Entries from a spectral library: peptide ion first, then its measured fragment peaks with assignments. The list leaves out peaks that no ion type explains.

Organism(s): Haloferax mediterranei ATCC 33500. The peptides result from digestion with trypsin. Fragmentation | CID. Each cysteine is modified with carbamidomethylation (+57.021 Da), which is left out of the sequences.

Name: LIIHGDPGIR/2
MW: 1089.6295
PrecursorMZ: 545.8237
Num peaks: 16
86.10 22 immonium L/I
110.07 17 immonium H
175.12 16 y1
195.09 10 internal-HG
199.18 43 a2
227.18 62 b2
310.11 18 internal-HGD
376.19 69 y7^2+
432.74 42 y8^2+
442.28 100 y4
477.32 8 b4
536.81 14 precursor-18^2+
614.33 29 y6
649.36 42 b6
751.37 22 y7
864.47 11 y8
Assignment confidence: confident